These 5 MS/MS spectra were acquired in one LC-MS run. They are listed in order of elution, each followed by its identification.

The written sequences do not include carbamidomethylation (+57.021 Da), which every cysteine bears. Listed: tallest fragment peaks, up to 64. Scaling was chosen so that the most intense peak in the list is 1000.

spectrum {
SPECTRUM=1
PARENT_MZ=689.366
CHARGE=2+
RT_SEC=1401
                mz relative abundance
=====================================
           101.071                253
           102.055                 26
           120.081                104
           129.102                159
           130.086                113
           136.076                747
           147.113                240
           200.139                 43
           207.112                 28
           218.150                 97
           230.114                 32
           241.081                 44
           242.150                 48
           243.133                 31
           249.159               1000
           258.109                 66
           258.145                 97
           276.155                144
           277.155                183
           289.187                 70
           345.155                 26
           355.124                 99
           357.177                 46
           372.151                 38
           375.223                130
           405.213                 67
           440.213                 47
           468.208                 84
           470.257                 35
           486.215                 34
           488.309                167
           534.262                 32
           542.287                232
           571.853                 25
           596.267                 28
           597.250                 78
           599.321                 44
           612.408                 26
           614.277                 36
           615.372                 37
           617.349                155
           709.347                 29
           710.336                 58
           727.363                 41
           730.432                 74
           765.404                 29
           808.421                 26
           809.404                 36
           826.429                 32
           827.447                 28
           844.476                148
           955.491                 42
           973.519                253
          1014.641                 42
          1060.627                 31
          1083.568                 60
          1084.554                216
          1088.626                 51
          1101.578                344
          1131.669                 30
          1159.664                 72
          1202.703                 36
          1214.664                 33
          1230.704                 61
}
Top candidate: YIQENLELVEK (confidence 0.99)
Assigned peaks: Q immonium = 101.071; E immonium = 102.055; y1-H2O = 129.102; y1-NH3 = 130.086; Y immonium = 136.076; y1 = 147.113; internal QE-CO = 230.114; internal IQ = 242.150; internal LE = 243.133; a2 = 249.159; internal QE = 258.109; y2-H2O = 258.145; y2 = 276.155; b2 = 277.155; internal ENL = 357.177; internal QEN = 372.151; y3 = 375.223; b3 = 405.213; internal NLEL = 470.257; y4 = 488.309; y9-H2O²⁺ = 542.287; y10-NH3²⁺ = 599.321; y5 = 617.349; y6 = 730.432; y7-NH3 = 827.447; y7 = 844.476; y8 = 973.519; y9-H2O = 1083.568; y9 = 1101.578; y10 = 1214.664

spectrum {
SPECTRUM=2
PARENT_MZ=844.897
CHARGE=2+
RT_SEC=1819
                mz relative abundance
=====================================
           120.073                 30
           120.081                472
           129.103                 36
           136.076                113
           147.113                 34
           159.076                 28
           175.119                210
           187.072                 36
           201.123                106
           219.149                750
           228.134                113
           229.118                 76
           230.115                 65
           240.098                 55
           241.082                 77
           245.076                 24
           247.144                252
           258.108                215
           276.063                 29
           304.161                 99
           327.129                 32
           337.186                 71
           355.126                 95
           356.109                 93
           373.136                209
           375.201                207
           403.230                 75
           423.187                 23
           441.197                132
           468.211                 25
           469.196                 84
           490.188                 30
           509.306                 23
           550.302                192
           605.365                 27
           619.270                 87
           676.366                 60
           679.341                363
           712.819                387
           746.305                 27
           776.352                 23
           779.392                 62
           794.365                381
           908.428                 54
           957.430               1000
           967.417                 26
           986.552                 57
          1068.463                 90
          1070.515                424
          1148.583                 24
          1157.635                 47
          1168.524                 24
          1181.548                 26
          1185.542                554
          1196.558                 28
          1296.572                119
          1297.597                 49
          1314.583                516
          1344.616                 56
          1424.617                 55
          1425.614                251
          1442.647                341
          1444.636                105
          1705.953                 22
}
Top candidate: FVQEDIYDEFVER (confidence 0.99)
Assigned peaks: F immonium = 120.081; Y immonium = 136.076; y1 = 175.119; internal DI-CO = 201.123; a2 = 219.149; internal VQ = 228.134; internal DI = 229.118; internal QE-CO = 230.115; internal QE-H2O = 240.098; internal ED = 245.076; b2 = 247.144; internal QE = 258.108; y2 = 304.161; internal QED-H2O = 355.126; internal QED = 373.136; b3 = 375.201; y3 = 403.230; y4 = 550.302; b5 = 619.270; y5 = 679.341; y11-H2O²⁺ = 712.819; y6-H2O = 776.352; y6 = 794.365; y7 = 957.430; y8 = 1070.515; y9-NH3 = 1168.524; y9 = 1185.542; y10-H2O = 1296.572; y10 = 1314.583; y11-NH3 = 1425.614; y11 = 1442.647

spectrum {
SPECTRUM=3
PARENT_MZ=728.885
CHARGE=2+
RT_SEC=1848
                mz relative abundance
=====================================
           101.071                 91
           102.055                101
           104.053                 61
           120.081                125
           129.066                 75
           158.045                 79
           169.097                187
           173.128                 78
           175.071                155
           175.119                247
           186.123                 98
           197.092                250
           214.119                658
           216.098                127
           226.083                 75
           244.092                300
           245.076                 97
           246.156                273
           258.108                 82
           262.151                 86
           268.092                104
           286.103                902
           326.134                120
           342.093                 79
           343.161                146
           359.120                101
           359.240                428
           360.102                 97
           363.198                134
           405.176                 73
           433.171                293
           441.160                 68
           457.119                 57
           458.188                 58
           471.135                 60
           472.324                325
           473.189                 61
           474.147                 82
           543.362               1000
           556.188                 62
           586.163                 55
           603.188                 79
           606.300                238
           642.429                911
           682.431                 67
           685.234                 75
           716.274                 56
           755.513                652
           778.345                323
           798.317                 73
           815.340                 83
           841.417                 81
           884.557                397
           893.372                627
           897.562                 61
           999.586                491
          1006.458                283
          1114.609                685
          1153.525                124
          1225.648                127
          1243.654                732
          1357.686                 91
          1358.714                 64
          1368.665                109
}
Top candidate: VNEDDELVAIIAR (confidence 0.99)
Assigned peaks: E immonium = 102.055; y1 = 175.119; a2 = 186.123; b2-NH3 = 197.092; b2 = 214.119; internal NE-CO = 216.098; internal NE-H2O = 226.083; internal NE = 244.092; internal ED = 245.076; y2 = 246.156; b3-NH3 = 326.134; internal EDD-H2O = 342.093; b3 = 343.161; internal NED = 359.120; y3 = 359.240; internal EDD = 360.102; b4-NH3 = 441.160; b4 = 458.188; y4 = 472.324; internal DDEL = 473.189; internal NEDD = 474.147; y5 = 543.362; b5-NH3 = 556.188; y6 = 642.429; b6-NH3 = 685.234; y7 = 755.513; b7-NH3 = 798.317; b7 = 815.340; y8 = 884.557; y9 = 999.586; y10 = 1114.609; y11-H2O = 1225.648; y11 = 1243.654; y12 = 1357.686

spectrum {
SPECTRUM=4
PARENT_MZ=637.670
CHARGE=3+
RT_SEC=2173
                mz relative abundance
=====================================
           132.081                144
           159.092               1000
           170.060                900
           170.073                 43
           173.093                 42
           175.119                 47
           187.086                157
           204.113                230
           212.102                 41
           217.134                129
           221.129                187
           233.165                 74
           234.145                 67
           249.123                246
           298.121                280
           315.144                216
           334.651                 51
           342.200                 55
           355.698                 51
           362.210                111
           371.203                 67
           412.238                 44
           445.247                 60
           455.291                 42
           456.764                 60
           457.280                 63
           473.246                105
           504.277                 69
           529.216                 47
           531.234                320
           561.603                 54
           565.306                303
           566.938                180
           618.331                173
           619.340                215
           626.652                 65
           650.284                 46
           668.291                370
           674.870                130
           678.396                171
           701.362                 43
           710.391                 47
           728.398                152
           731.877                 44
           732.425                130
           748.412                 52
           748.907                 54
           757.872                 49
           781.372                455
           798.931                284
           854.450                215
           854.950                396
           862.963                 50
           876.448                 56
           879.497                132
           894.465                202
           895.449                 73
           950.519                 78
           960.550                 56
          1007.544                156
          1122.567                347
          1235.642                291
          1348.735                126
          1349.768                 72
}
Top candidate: WQTFIIDLLLHCHSK (confidence 0.99)
Assigned peaks: W immonium = 159.092; internal TF-CO = 221.129; y2 = 234.145; internal TF = 249.123; b2-NH3 = 298.121; b2 = 315.144; y5²⁺ = 334.651; internal IID = 342.200; internal TFI = 362.210; y3 = 371.203; y8²⁺ = 504.277; y4 = 531.234; y10²⁺ = 618.331; y5-H2O = 650.284; y5 = 668.291; y11²⁺ = 674.870; y12²⁺ = 748.412; y12²⁺ iso1 = 748.907; y6 = 781.372; y13²⁺ = 798.931; y14-NH3²⁺ = 854.450; y14-NH3²⁺ iso1 = 854.950; y14²⁺ = 862.963; y7-H2O = 876.448; y7 = 894.465; y8 = 1007.544; y9 = 1122.567; y10 = 1235.642; y11 = 1348.735

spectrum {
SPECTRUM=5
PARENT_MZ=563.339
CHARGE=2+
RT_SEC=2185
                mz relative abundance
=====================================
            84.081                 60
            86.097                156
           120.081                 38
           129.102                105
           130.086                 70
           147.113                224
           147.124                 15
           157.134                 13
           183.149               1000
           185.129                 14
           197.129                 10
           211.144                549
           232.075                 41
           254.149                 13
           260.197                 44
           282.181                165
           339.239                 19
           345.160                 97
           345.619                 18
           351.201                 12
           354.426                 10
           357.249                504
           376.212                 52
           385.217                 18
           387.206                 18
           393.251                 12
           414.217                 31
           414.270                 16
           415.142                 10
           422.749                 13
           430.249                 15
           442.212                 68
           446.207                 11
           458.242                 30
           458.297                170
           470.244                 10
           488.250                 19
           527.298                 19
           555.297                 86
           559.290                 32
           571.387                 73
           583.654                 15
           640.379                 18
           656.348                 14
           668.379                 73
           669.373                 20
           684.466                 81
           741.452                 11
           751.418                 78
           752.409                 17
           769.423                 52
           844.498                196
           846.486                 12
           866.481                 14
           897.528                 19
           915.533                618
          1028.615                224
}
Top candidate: PLACLLTPLK (confidence 0.99)
Assigned peaks: K-NH3 immonium = 84.081; L/I immonium = 86.097; y1-H2O = 129.102; y1-NH3 = 130.086; y1 = 147.113; internal LA-CO = 157.134; a2 = 183.149; internal LA = 185.129; b2 = 211.144; internal AC = 232.075; y2 = 260.197; b3 = 282.181; y3-H2O = 339.239; internal LAC = 345.160; y3 = 357.249; internal CLL = 387.206; a4 = 414.217; y7²⁺ = 422.749; b4 = 442.212; internal LACL = 458.242; y4 = 458.297; internal CLLT = 488.250; a5 = 527.298; b5 = 555.297; y5 = 571.387; b6 = 668.379; y6 = 684.466; b7-H2O = 751.418; b7 = 769.423; y7 = 844.498; b8 = 866.481; y8-H2O = 897.528; y8 = 915.533; y9 = 1028.615

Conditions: Derived from Homo sapiens. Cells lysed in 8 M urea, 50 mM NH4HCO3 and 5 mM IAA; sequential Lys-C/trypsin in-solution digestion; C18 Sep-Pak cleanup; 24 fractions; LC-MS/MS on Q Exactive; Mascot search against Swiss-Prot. Fragmentation was done with HCD.